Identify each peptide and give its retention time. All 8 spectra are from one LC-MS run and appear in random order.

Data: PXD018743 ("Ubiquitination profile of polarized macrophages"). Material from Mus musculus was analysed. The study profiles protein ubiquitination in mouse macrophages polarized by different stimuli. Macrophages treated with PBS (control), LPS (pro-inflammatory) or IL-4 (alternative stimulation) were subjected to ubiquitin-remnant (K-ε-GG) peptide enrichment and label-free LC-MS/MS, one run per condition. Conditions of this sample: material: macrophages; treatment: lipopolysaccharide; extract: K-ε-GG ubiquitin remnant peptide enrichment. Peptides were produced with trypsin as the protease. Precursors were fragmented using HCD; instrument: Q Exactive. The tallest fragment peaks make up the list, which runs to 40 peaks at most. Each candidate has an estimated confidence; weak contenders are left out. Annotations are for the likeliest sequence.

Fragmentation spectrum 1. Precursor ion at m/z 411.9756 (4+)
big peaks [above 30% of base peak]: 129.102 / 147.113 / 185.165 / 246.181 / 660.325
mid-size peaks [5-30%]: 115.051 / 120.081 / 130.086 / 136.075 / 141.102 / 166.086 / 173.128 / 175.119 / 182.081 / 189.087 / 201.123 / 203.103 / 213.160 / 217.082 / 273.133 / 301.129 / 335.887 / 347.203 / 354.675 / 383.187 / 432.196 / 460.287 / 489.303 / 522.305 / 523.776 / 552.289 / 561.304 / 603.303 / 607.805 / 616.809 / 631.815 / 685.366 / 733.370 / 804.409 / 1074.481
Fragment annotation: 147.11 (y_1 +K); 246.18 (y_2 +V); 489.30 (y_4 +KD); 733.37 (y_6 +ED); 804.41 (y_7 +A); 523.78 (y_8 2+ +K[GG]); 552.29 (y_9 2+ +G); 616.81 (y_10 2+ +E); 660.33 (y_11 2+ +S); 213.16 (b_2 +LV); 129.10 (y_1-H2O); 130.09 (y_1-NH3); 607.81 (y_10-H2O 2+); 185.17 (a_2); 173.13 (internal IS-CO); 189.09 (internal SE-CO); 201.12 (internal IS); 217.08 (internal SE)
Candidate: LVISEGK[GG]AEDKDVK [0.99]
Retention time: 30.4 min

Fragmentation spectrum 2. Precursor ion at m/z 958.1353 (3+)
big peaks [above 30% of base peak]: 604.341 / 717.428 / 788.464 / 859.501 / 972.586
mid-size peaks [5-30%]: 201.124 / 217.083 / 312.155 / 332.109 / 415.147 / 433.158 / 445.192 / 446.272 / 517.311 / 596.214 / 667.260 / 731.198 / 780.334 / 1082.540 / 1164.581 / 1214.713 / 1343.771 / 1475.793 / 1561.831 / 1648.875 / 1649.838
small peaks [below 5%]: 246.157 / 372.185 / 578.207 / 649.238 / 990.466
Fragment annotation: 246.16 (y_2 +AR); 446.27 (y_4 +SL); 517.31 (y_5 +A); 604.34 (y_6 +S); 717.43 (y_7 +L); 788.46 (y_8 +A); 859.50 (y_9 +A); 972.59 (y_10 +L); 1214.71 (y_11 +K[GG]); 1343.77 (y_12 +E); 1561.83 (y_14 +SM); 1648.88 (y_15 +S); 1082.54 (y_20 2+); 201.12 (b_2 +IS); 445.19 (b_4 +ED); 780.33 (b_7 +TYA); 312.16 (b_3-H2O); 217.08 (internal SE); 332.11 (internal SED); 372.19 (internal EK[GG]); 433.16 (internal SEDT)
Candidate: ISEDTYALDSESSMEK[GG]LAALSASLAR [0.99]
Retention time: 82.8 min

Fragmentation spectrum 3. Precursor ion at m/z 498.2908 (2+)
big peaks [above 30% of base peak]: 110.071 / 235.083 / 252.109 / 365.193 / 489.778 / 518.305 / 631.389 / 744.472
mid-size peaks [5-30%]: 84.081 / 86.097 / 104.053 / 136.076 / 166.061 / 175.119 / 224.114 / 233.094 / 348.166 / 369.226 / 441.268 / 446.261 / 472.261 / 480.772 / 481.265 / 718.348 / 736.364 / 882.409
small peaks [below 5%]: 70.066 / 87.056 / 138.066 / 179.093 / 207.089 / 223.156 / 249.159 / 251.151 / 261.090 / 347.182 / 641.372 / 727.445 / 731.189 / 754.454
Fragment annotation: 175.12 (y_1 +R); 518.31 (y_3 +TK[GG]); 631.39 (y_4 +I); 744.47 (y_5 +L); 441.27 (y_6 2+ +H); 252.11 (b_2 +NH); 365.19 (b_3 +L); 727.45 (y_5-NH3); 235.08 (b_2-NH3); 347.18 (b_3-H2O); 348.17 (b_3-NH3); 87.06 (a_1); 224.11 (a_2); 489.78 (precursor-NH3 2+); 223.16 (internal HL-CO); 251.15 (internal HL); 86.10 (imm(L/I)); 110.07 (imm(H))
Candidate: NHLITK[GG]R [0.99]
Retention time: 18.0 min

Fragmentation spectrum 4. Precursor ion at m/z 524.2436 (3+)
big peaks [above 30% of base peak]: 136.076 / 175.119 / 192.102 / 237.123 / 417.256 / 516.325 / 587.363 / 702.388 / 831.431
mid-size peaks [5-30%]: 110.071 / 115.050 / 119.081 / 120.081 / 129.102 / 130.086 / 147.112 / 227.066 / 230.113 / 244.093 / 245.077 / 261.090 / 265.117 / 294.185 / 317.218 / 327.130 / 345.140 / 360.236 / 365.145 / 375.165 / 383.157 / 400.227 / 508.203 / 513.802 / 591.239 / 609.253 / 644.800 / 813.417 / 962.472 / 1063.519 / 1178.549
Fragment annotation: 175.12 (y_1 +R); 417.26 (y_2 +K[GG]); 516.33 (y_3 +V); 587.36 (y_4 +A); 294.19 (y_4 2+); 702.39 (y_5 +D); 831.43 (y_6 +E); 962.47 (y_7 +M); 1063.52 (y_8 +T); 1178.55 (y_9 +D); 265.12 (b_2 +YT); 508.20 (b_4 +QD); 609.25 (b_5 +T); 400.23 (y_2-NH3); 813.42 (y_6-H2O); 644.80 (y_10-H2O 2+); 375.17 (b_3-H2O); 591.24 (b_5-H2O); 237.12 (a_2); 227.07 (internal ED-H2O); 230.11 (internal TQ); 244.09 (internal QD); 245.08 (internal ED); 261.09 (internal ME); 327.13 (internal TQD-H2O); 345.14 (internal TQD); 136.08 (imm(Y))
Candidate: YTQDTMEDAVK[GG]R [0.99]
Retention time: 34.8 min

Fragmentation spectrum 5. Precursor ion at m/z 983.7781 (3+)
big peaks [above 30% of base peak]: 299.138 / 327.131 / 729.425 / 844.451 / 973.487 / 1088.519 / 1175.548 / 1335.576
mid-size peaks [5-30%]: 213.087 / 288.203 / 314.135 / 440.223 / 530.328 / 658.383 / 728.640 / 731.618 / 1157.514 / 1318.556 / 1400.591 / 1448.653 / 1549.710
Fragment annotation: 288.20 (y_2 +LR); 530.33 (y_4 +EL); 658.38 (y_5 +Q); 729.43 (y_6 +A); 844.45 (y_7 +D); 973.49 (y_8 +E); 1088.52 (y_9 +D); 1175.55 (y_10 +S); 1335.58 (y_11 +C[Carbamidomethyl]); 1448.65 (y_12 +L); 1549.71 (y_13 +T); 327.13 (b_2 +YY); 440.22 (b_3 +L); 1400.59 (b_10); 1318.56 (y_11-NH3); 299.14 (a_2)
Candidate: YYLK[GG]NNMETETLC[Carbamidomethyl]SDEDAQELLR [0.99]
Retention time: 63.8 min

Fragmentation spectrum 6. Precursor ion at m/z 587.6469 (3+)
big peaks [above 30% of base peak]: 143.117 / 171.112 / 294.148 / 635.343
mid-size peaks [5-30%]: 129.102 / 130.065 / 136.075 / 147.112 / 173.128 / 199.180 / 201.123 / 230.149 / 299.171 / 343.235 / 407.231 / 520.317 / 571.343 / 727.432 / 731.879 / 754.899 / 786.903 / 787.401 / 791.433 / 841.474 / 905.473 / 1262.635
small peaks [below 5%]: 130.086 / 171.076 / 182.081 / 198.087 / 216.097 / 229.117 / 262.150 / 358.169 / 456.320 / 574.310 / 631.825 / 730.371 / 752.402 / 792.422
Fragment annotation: 147.11 (y_1 +K); 294.15 (y_2 +M[Oxidation]); 407.23 (y_3 +L); 520.32 (y_4 +L); 635.34 (y_5 +D); 791.43 (y_7 +GV); 905.47 (y_8 +N); 574.31 (y_9 2+ +K[GG]); 1262.64 (y_10 +D); 631.83 (y_10 2+); 731.88 (y_12 2+ +SL); 171.11 (b_2 +AV); 299.17 (b_3 +Q); 129.10 (y_1-H2O); 130.09 (y_1-NH3); 230.15 (y_2-CH4SO); 343.24 (y_3-CH4SO); 456.32 (y_4-CH4SO); 571.34 (y_5-CH4SO); 727.43 (y_7-CH4SO); 841.47 (y_8-CH4SO); 786.90 (y_13-H2O 2+); 787.40 (y_13-NH3 2+); 143.12 (a_2); 173.13 (internal SL-CO); 198.09 (internal QS-H2O); 201.12 (internal SL); 216.10 (internal QS); 229.12 (internal LD); 358.17 (internal DK[GG])
Candidate: AVQSLDK[GG]NGVDLLM[Oxidation]K [0.99]
Retention time: 49.6 min

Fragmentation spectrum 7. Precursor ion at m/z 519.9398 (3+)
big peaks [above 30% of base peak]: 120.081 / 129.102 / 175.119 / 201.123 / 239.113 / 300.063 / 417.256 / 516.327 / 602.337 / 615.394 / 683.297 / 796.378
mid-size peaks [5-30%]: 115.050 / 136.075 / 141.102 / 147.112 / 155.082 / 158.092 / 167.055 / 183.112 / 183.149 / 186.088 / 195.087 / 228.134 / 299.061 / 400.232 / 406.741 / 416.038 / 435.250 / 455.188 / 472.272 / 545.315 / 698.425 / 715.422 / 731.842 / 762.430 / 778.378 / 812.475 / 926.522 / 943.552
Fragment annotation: 175.12 (y_1 +R); 417.26 (y_2 +K[GG]); 516.33 (y_3 +V); 615.39 (y_4 +V); 762.43 (y_5 +M[Oxidation]); 239.11 (b_2 +TH); 455.19 (b_4 +TD); 683.30 (b_6 +LD); 796.38 (b_7 +L); 158.09 (y_1-NH3); 400.23 (y_2-NH3); 698.43 (y_5-CH4SO); 778.38 (b_7-H2O)
Candidate: THTDLDLM[Oxidation]VVK[GG]R [0.99]
Retention time: 39.5 min

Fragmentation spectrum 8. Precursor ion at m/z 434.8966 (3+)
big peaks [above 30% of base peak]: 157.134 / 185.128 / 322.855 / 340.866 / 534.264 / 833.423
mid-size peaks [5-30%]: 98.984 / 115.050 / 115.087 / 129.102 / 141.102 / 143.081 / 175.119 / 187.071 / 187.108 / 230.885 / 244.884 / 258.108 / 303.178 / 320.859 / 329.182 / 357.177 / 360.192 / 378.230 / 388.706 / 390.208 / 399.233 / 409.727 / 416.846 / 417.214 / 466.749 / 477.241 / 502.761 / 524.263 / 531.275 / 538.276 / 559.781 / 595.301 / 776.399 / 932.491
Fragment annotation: 175.12 (y_1 +R); 303.18 (y_2 +Q); 390.21 (y_3 +S); 477.24 (y_4 +S); 534.26 (y_5 +G); 776.40 (y_6 +K[GG]); 388.71 (y_6 2+); 833.42 (y_7 +G); 417.21 (y_7 2+); 932.49 (y_8 +V); 466.75 (y_8 2+); 524.26 (y_9 2+ +D); 559.78 (y_10 2+ +A); 595.30 (y_11 2+ +A); 185.13 (b_2 +LA); 157.13 (a_2); 115.09 (internal AA-CO); 143.08 (internal AA); 187.07 (internal AD); 258.11 (internal AAD); 357.18 (internal AADV); 399.23 (internal VGK[GG])
Candidate: LAADVGK[GG]GSSQR [0.99]
Retention time: 22.0 min